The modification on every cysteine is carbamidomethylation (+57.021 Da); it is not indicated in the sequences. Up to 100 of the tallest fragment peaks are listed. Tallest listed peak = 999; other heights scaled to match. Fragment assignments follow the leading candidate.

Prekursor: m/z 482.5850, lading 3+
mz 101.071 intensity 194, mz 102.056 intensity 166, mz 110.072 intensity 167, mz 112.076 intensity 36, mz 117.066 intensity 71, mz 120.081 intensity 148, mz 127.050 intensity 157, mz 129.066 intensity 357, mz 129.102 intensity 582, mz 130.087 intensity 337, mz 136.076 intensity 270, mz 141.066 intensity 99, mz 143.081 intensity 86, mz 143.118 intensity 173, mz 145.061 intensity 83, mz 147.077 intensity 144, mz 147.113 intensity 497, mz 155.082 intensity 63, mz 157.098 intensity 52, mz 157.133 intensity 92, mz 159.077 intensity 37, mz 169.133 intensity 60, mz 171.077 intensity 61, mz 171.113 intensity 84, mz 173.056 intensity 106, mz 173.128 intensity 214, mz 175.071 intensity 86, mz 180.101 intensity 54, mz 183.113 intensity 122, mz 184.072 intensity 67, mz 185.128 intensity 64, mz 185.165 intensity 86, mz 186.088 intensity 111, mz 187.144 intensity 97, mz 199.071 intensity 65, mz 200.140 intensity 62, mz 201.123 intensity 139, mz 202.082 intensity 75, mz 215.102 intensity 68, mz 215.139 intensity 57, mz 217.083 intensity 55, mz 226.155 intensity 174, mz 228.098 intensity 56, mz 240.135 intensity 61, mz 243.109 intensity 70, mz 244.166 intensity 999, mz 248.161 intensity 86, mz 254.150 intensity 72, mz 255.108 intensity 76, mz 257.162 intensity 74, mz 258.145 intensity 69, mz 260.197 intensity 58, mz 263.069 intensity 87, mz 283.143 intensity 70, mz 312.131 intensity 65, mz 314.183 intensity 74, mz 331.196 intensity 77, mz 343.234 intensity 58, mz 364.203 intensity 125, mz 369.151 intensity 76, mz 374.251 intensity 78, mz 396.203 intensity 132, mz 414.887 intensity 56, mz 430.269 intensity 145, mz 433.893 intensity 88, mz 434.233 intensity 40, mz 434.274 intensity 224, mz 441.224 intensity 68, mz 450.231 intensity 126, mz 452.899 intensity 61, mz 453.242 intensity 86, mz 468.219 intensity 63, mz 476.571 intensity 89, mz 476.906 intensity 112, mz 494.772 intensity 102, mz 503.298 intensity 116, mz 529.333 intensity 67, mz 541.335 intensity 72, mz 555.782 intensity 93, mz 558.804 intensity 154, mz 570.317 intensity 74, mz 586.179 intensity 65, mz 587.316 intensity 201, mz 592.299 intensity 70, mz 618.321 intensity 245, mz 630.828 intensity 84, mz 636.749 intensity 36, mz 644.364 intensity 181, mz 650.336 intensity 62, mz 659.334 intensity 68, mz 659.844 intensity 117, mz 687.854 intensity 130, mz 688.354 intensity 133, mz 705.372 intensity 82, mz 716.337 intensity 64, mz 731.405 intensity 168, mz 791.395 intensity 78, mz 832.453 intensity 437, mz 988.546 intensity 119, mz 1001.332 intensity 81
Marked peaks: a2+ 101.071 | imm. E 102.056 | b2+ 129.066 | y1-H2O+ 129.102 | y1-NH3+ 130.087 | y1+ 147.113 | internal-GGS-H2O 184.072 | b3+ 186.088 | internal-GGS 202.082 | internal-GVT-H2O 240.135 | internal-GGAG 243.109 | b4-H2O+ 255.108 | internal-GVT 258.145 | b5-H2O+ 312.131 | b6-H2O+ 369.151 | y3+ 374.251 | prec-NH3+++ 476.906 | y9++ 494.772 | y4+ 503.298 | y11++ 558.804 | y12++ 587.316 | y5+ 618.321 | y13++ 630.828 | y14-H2O++ 650.336 | y15++ 687.854 | y15++ isotope 688.354 | y6+ 731.405 | y7+ 832.453 | y9+ 988.546
Assignment: AGGSGGAGVTLDEARK (high, 99%)
Modifications: none
Molecular formula: C58H100N20O23
Monoisotopic mass: 1444.7270 Da
Mass error: +4.2 ppm
Intensity explained: 40%
Bond coverage: 12 of 15
Order not fixed by the main ion series: G6-A7, G8-V9, A14-R15

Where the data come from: The sample was obtained from Homo sapiens. Sample details: material: colorectal tissue, microdissected cells (FFPE); clinical group: normal mucosa. Digest: trypsin. Fragmentation by HCD.